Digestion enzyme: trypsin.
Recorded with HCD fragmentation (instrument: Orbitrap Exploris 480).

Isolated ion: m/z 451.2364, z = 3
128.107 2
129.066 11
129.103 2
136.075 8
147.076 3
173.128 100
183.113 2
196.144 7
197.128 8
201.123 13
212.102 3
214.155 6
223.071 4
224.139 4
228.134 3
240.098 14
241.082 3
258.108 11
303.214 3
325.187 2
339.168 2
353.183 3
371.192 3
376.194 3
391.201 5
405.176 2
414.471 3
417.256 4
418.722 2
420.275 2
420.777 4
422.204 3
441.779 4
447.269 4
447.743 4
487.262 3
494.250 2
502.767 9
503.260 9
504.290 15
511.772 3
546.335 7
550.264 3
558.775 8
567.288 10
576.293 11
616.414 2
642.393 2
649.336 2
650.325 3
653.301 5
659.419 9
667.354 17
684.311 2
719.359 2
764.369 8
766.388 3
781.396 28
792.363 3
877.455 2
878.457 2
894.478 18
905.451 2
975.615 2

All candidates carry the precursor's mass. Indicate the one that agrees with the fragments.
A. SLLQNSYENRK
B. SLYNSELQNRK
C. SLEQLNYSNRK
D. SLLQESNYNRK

Pick C, SLEQLNYSNRK. Matched b and y fragment ions: 4 for A, 4 for B, 11 for C and 6 for D.

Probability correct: 0.99
Labelled peaks:
a2 173.128
y6 781.396
y7 894.478
y5 667.354
y4 504.290
int EQ-H2O 240.098
b2 201.123
int EQ 258.108
y9²⁺ 576.293
y9-H2O²⁺ 567.288
y8-H2O²⁺ 502.767
y8-NH3²⁺ 503.260
imm(Y) 136.075
y6-NH3 764.369
y6²⁺ 391.201
y7²⁺ 447.743
y3 417.256
y8²⁺ 511.772
int LN 228.134
y2 303.214
y5-NH3 650.325
y4-NH3 487.262
int LEQ 371.192
int LEQ-H2O 353.183
y1-H2O 129.103
y7-NH3 13C 878.457
y7-NH3 877.455
b2-H2O 183.113
y5-H2O 649.336